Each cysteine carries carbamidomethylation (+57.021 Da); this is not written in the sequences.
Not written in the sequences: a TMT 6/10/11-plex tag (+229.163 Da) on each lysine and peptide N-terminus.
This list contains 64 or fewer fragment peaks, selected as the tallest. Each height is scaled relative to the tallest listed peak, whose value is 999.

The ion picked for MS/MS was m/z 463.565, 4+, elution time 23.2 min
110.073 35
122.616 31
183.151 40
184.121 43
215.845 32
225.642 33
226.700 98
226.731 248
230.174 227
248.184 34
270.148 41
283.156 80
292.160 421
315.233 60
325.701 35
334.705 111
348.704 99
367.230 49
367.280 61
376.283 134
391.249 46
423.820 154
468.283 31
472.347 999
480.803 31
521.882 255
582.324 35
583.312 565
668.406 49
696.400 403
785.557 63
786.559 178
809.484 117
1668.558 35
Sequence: HTDLIVPLKK, very strong
Mods: only the fixed ones | Calculated monoisotopic mass: 1850.1962 Da | Cleavages seen: 9 of 9 | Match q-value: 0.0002 | Neutral mass: 1850.231 Da
Fragment annotation:
y1+	376.28
y2++	367.28
y3++	423.82
y4++	472.35
y4+++	315.23
y5++	521.88
b1++	184.12
b2+	468.28
b3+	583.31
b3++	292.16
b4+	696.40
b4++	348.70
b5+	809.48
b2-H2O++	225.64
b3-H2O++	283.16
a4+	668.41
Imm-H	110.07
cleaved tag	230.17

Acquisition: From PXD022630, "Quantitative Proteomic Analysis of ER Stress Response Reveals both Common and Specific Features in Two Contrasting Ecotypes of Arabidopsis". Sample from Arabidopsis thaliana. The protease used was trypsin. Instrument: Q Exactive; fragmentation: HCD.